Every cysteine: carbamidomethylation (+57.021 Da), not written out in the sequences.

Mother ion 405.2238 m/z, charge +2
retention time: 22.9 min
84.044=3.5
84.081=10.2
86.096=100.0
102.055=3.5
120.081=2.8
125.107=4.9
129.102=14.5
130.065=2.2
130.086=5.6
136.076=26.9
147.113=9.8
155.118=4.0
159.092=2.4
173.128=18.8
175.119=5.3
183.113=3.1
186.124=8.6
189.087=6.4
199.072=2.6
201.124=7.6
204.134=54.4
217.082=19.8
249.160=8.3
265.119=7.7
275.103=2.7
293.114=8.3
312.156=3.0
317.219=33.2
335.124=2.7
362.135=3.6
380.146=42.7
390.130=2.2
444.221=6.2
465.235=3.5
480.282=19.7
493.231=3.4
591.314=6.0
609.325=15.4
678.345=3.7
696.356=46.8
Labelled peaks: {"y1": 147.113, "y2": 204.134, "y3": 317.219, "y4": 480.282, "y5": 609.325, "y6": 696.356, "b2": 201.124, "b4": 493.231, "y1-H2O": 129.102, "y1-NH3": 130.086, "y2-H2O": 186.124, "y5-H2O": 591.314, "y6-H2O": 678.345, "b2-H2O": 183.113, "b3-H2O": 312.156, "a2": 173.128, "a4": 465.235, "int(SE-CO)": 189.087, "int(SE-H2O)": 199.072, "int(SE)": 217.082, "int(EY-CO)": 265.119, "int(EY-H2O)": 275.103, "int(EY)": 293.114, "int(SEY-H2O)": 362.135, "int(SEY)": 380.146, "imm E-H2O": 84.044, "imm K-NH3": 84.081, "imm L/I": 86.096, "imm E": 102.055, "imm Y": 136.076}
Candidate: LSEYIGK
Estimated confidence: 0.99
Modifications: none | Chemical formula: C37H60N8O12 | Calculated mass: 808.4331 Da | Intensity explained: 92% | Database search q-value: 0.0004 | Precursor neutral mass: 808.433 Da

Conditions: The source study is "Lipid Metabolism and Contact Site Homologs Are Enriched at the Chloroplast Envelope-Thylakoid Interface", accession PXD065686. The sample was obtained from Lathyrus oleraceus. The study asks how lipids move from the chloroplast envelope to the thylakoid membrane, testing for direct membrane contacts. Pea chloroplast membranes were split into inner envelope and thylakoid fractions and then separated on continuous sucrose gradients. Serial gradient fractions were profiled by proteomics to find proteins enriched in an intermediate-density membrane population. Sample details: material: chloroplast membrane fraction; extract: sucrose gradient membrane fraction, in-gel tryptic digest. Proteolytic enzyme: trypsin. The data come from Orbitrap Eclipse.